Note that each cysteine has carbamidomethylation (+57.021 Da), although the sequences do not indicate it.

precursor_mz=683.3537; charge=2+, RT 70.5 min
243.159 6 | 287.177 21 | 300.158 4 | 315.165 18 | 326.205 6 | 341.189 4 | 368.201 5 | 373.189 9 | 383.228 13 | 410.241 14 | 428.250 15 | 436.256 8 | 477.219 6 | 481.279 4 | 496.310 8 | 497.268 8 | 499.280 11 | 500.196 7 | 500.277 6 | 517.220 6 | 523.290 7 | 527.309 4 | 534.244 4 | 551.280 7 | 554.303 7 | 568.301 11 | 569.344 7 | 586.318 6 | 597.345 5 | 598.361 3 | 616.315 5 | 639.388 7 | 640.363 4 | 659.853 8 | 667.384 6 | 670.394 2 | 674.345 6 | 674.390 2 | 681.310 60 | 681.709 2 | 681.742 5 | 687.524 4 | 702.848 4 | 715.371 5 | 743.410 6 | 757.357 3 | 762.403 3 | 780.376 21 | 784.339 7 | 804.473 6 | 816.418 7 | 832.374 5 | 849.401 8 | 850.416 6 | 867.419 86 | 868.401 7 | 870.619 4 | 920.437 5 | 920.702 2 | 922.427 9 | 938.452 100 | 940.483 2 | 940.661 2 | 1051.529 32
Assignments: 315.165 b4, 410.241 b5-H2O, 428.250 b5, 477.219 y5, 481.279 b6-H2O, 499.280 b6, 517.220 y6-NH3, 534.244 y6, 568.301 b7-H2O, 586.318 b7, 667.384 b8-H2O, 674.345 precursor-H2O++, 681.310 y7, 780.376 y8, 849.401 y9-H2O, 867.419 y9, 920.437 y10-H2O, 938.452 y10, 1051.529 y11
Top hit: SGGLLASVFGMGGGR
Confidence in the match: firm
Alternatives: nothing close
Modifications: none; Chemical formula: C58H96N18O18S; Mass error: +4.2 ppm; Intensity explained: 61%; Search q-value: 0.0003; Species: Chlamydomonas reinhardtii; Observed mass: 1364.693 Da; Residues the ladder does not order: S1-L4, M11-R15

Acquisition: The protease used was trypsin. Instrument = Q Exactive.